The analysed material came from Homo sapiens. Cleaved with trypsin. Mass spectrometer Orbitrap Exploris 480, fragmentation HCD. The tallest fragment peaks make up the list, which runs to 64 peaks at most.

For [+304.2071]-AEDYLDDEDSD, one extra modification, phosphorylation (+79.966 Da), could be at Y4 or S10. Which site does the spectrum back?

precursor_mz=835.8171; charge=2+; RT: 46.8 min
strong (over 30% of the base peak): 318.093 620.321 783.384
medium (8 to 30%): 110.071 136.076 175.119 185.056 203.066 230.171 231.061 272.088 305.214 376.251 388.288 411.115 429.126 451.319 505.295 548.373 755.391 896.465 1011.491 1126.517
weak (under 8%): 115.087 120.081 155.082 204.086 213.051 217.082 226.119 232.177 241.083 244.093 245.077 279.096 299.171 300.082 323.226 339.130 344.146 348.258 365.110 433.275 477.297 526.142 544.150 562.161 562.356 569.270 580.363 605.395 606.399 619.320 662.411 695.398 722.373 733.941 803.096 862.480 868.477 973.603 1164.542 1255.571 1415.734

S10 is the modified position, so the peptide reads [+304.2071]-AEDYLDDEDS[+79.9663]D. What is seen for b4 at 783.384, b6 at 1011.491 and b7 at 1126.517 fits S10 and does not fit Y4.

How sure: very high
What each peak is: 620.321 [b3]; 783.384 [b4]; 318.093 [y3-H3PO4]; 136.076 [Imm-Y]; 231.061 [int DD]; 203.066 [y2-H3PO4]; 1126.517 [b7]; 1011.491 [b6]; 376.251 [b1]; 305.214 [tag ion]; 896.465 [b5]; 505.295 [b2]; 755.391 [a4]; 868.477 [a5]; 245.077 [int ED]; 344.146 [int LDD]; 477.297 [a2]; 1255.571 [b8]; 562.161 [y5-H3PO4]; 348.258 [a1]; 217.082 [int ED-CO]; 279.096 [int DY]